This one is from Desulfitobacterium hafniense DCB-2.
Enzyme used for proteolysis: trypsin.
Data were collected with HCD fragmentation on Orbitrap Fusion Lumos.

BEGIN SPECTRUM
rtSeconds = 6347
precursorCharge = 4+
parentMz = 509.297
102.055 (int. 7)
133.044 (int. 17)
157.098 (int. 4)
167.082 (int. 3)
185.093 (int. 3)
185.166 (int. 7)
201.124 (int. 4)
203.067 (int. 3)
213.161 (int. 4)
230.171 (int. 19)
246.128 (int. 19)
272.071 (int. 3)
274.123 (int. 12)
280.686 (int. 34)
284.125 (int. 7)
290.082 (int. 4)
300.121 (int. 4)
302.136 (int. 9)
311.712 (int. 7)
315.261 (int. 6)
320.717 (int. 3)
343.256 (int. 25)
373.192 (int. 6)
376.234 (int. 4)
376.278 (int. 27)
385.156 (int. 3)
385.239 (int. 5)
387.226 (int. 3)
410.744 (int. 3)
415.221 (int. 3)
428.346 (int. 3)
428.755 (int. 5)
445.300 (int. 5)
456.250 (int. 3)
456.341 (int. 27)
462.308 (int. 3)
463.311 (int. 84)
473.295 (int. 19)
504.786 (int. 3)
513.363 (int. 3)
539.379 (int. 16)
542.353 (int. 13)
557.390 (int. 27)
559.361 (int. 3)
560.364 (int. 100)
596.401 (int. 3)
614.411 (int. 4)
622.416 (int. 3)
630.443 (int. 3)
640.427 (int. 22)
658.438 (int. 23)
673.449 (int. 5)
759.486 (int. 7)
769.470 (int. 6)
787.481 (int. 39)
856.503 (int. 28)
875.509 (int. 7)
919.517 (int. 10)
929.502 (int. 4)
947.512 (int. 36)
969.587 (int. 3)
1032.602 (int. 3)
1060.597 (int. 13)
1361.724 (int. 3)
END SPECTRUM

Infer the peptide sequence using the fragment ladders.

Precursor m/z = 509.297, charge = 4+, neutral mass = 2033.159 Da.

y ladder (C-terminus first), start = water + proton (19.018):
y1 376.278: +357.260 = K(+229.16)
y2 463.311: +87.033 = S
y3 560.364: +97.053 = P
y4 673.449: +113.085 = L/I
y6 875.509: +202.060 = tentatively A + M, or D + S, order unknown
MH+ - last y ion: 1158.66 = a gap of unknown composition

Beginning at a proton (1.007), read the b ions from the N-terminus:
b1 343.256: +342.249 = L/I with the terminal +229.16
b2 456.341: +113.085 = L/I
b3 557.390: +101.049 = T
b4 658.438: +101.048 = T
b5 787.481: +129.043 = E
b6 947.512: +160.031 = C(+57.02)
b7 1060.597: +113.085 = L/I
b? 1361.724: +301.127 = a gap of unknown composition

Given the precursor mass, the b ion at 1060.597 and the y ion at 875.509 break bonds that are 99.07 apart: V

These steps get as far as (+229.16)-LLTTEC(+57.02)LV[202.060 Da]LPSK(+229.16), leaving the gaps open. L is written for L/I.

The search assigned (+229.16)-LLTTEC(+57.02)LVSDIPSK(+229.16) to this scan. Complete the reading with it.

The gap of 202.060 is SD, calculated 202.059.
Peptide mass: 2033.148 Da (calculated).

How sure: almost certain, 99%
Fragment assignments: 102.06 [immonium E], 133.04 [immonium C(cam)], 157.10 [PS-CO internal], 167.08 [PS-H2O internal], 185.09 [PS internal], 185.17 [LV-CO internal], 203.07 [SD internal], 213.16 [LV internal], 230.17 [tag ion], 246.13 [C(+57.02)L-CO internal], 272.07 [EC(+57.02)-H2O internal], 274.12 [C(+57.02)L internal], 280.69 [y3 2+], 284.13 [VSD-H2O internal], 290.08 [EC(+57.02) internal], 302.14 [VSD internal], 315.26 [a1], 343.26 [b1], 373.19 [C(+57.02)LV internal], 376.28 [y1], 415.22 [LVSD internal], 428.35 [a2], 445.30 [y2-H2O], 456.34 [b2], 463.31 [y2], 539.38 [b3-H2O], 542.35 [y3-H2O], 557.39 [b3], 560.36 [y3], 630.44 [a4], 640.43 [b4-H2O], 658.44 [b4], 673.45 [y4], 759.49 [a5], 769.47 [b5-H2O], 787.48 [b5], 875.51 [y6], 919.52 [a6], 929.50 [b6-H2O], 947.51 [b6], 1032.60 [a7], 1060.60 [b7], 1361.72 [b10]